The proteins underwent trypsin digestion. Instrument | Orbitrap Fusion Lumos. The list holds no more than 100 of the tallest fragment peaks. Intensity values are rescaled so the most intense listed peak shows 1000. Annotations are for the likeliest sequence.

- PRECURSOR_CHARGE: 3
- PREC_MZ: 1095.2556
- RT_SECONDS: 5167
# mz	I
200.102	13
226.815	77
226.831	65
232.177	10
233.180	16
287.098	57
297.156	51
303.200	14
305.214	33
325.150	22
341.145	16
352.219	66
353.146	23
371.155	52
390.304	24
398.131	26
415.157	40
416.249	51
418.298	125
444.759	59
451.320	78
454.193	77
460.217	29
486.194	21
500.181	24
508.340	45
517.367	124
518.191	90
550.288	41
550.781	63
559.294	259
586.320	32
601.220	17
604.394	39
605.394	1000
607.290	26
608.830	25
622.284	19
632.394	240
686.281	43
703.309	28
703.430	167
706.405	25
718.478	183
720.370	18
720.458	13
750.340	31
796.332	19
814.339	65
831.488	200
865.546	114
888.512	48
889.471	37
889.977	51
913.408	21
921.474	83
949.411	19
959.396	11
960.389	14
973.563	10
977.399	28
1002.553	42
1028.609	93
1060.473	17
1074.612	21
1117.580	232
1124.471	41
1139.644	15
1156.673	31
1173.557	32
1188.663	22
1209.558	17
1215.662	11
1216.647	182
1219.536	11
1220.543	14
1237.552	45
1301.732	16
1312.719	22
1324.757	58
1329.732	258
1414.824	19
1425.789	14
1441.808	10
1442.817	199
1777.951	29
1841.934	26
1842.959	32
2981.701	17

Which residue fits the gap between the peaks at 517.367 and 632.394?
Spacing 115.027 -> aspartate (D), residue mass 115.027.

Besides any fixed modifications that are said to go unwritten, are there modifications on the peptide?
Yes. What should be reported: a TMTpro tag on the N-terminus, oxidation on M16 and a TMTpro tag on K25.

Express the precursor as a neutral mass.
Result 3282.745 Da; calc: (m/z − 1.00728) × 3.

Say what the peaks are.
200.102 → internal AQ
287.098 → internal GND
297.156 → internal PAQ
303.200 → y3 2+
305.214 → whole tag
371.155 → internal PGTD
390.304 → a1
415.157 → internal QGND
418.298 → b1
451.320 → y1
460.217 → internal PAQY
508.340 → y2
517.367 → b2
518.191 → internal PGTDM(+15.99)
604.394 → a3
605.394 → y3
607.290 → internal PAQYF
632.394 → b3
703.430 → b4
718.478 → y4
720.370 → internal PAQYFL
831.488 → b5
865.546 → y5
888.512 → b6
889.471 → y14-CH4SO 2+
889.977 → y14-CH4SO 2+ 13C
921.474 → y14 2+
1002.553 → b7
1028.609 → y6
1117.580 → b8
1139.644 → y7-NH3
1156.673 → y7
1216.647 → b9
1301.732 → a10
1324.757 → y9
1329.732 → b10
1414.824 → a11
1425.789 → b11-NH3
1442.817 → b11
1777.951 → y14-CH4SO
1841.934 → y14

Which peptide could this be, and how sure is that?
(+304.21)-IVDAQGNDVLIPGTDM(+15.99)PAQYFLPGK(+304.21)
Posterior probability: 99%

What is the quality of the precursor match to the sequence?
Compared with the calculated m/z (1095.2558), the error amounts to -0.2 ppm.